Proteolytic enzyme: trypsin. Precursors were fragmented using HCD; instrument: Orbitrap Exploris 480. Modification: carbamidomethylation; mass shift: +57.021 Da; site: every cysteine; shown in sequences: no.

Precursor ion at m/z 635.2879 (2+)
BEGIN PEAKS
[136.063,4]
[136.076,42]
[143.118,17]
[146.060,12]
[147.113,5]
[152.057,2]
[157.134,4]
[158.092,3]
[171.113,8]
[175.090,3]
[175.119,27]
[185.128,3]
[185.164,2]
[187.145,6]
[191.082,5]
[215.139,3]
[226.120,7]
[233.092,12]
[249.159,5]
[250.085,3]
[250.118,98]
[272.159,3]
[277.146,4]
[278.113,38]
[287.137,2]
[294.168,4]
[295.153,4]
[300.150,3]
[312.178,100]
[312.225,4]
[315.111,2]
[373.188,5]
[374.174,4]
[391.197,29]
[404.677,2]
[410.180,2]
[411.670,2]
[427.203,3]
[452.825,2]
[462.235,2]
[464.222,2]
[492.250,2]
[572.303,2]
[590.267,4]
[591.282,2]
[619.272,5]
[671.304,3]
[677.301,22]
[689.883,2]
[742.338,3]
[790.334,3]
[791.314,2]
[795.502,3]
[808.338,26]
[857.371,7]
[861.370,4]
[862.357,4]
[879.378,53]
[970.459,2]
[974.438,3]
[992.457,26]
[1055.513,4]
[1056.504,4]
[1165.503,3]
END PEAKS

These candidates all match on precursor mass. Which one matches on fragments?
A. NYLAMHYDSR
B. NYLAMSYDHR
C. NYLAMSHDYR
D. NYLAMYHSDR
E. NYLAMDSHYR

Choose B, NYLAMSYDHR. Matching the b and y ions to the spectrum gives 9 for A, 12 for B, 10 for C, 9 for D and 9 for E.

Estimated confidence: secure, 99%
Explained peaks:
175.119 y(1)
312.178 y(2)
427.203 y(3)
590.267 y(4)
677.301 y(5)
808.338 y(6)
404.677 y(6)++
879.378 y(7)
992.457 y(8)
278.113 b(2)
391.197 b(3)
462.235 b(4)
158.092 y(1)-NH3
294.168 y(2)-H2O
295.153 y(2)-NH3
410.180 y(3)-NH3
790.334 y(6)-H2O
791.314 y(6)-NH3
861.370 y(7)-H2O
862.357 y(7)-NH3
373.188 b(3)-H2O
374.174 b(3)-NH3
250.118 a(2)
157.134 internal LA-CO
185.128 internal LA
136.076 imm. Y